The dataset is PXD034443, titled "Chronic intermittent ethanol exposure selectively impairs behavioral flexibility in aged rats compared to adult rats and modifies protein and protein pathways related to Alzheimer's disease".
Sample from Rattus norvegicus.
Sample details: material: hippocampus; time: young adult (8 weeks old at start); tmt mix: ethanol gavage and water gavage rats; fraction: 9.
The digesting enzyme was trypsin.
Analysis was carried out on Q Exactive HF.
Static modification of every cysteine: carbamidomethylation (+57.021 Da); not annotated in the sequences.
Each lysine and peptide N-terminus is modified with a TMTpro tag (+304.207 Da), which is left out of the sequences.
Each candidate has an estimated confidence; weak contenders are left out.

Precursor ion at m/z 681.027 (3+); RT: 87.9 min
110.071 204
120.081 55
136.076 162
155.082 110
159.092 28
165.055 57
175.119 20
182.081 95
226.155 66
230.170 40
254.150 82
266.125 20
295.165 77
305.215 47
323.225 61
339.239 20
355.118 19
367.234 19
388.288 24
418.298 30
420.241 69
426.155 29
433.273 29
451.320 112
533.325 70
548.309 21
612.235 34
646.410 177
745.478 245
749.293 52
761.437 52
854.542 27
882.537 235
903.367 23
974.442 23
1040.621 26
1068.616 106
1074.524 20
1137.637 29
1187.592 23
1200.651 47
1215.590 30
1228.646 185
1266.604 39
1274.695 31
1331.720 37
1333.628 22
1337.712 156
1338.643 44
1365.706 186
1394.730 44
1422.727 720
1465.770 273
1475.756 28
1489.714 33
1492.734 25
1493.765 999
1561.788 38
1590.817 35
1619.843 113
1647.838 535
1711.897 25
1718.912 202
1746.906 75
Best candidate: DLLVHWCHGAPGVIY
Estimated confidence: 0.99
Source protein: Glutathione S-transferase LANCL1 (Lancl1, Q9QX69)
Organism: Rattus norvegicus
Cleavage: one end was not made by the enzyme
Stretches of unproven order: none
What each peak is:
110.071 → imm(H)
136.076 → imm(Y)
155.082 → int(PG)
159.092 → imm(W)
182.081 → y1
254.150 → int(PGV)
266.125 → int(HGA)
295.165 → y2
305.215 → tag ion
355.118 → int(CHG)
367.234 → int(PGVI)
420.241 → b1
426.155 → int(CHGA)
533.325 → b2
548.309 → y5
646.410 → b3
745.478 → b4
854.542 → a5
882.537 → b5
1040.621 → a6
1068.616 → b6
1200.651 → a7
1228.646 → b7
1337.712 → a8
1365.706 → b8
1394.730 → a9
1422.727 → b9
1465.770 → a10
1475.756 → b10-H2O
1493.765 → b10
1590.817 → b11
1619.843 → a12
1647.838 → b12
1718.912 → a13
1746.906 → b13